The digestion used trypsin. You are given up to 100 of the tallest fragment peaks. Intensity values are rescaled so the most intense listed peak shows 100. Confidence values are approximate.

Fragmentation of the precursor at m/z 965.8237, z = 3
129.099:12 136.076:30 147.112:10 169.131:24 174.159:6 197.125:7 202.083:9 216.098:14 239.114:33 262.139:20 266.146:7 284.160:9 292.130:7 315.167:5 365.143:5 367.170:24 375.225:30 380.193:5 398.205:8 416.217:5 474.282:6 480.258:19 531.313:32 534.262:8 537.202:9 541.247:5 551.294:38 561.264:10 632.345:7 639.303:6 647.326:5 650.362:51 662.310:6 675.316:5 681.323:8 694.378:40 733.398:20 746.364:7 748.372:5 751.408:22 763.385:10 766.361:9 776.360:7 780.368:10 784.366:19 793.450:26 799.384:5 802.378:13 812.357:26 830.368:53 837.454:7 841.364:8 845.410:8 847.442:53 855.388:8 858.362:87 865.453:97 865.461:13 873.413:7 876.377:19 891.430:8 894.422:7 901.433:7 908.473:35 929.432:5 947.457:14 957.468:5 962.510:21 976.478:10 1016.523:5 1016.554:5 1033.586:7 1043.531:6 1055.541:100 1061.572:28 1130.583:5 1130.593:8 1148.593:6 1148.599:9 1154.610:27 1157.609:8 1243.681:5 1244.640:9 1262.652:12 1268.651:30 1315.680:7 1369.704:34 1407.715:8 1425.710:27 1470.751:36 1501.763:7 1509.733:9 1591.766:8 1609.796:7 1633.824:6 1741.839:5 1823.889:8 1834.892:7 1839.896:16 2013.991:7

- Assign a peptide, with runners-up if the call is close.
  THQLAVTNPVSNYTTNVFDVYGVIDK
Probability: 99%

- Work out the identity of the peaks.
  immonium Y	136.076
y1+	147.112
internal SN	202.083
internal TN	216.098
b2+	239.114
y2+	262.139
internal PVS	284.160
internal VTN	315.167
internal SNY	365.143
b3+	367.170
y3+	375.225
internal NPVS	398.205
internal TTNV	416.217
b4+	480.258
y5+	531.313
b5-NH3+	534.262
b5+	551.294
internal PVSNY	561.264
b6-H2O+	632.345
b6+	650.362
y6+	694.378
b7-H2O+	733.398
b7+	751.408
y7+	793.450
a8+	837.454
b8-H2O+	847.442
b8+	865.453
y8+	908.473
b9+	962.510
a10+	1033.586
y9+	1055.541
b10+	1061.572
b11-H2O+	1130.593
b11+	1148.599
y10+	1154.610
b12-H2O+	1244.640
b12+	1262.652
y11+	1268.651
y12+	1369.704
b13-H2O+	1407.715
b13+	1425.710
y13+	1470.751
b14-NH3+	1509.733
b15-H2O+	1609.796
y14+	1633.824
b16+	1741.839
b17-NH3+	1823.889
y16+	1834.892
y18-NH3+	2013.991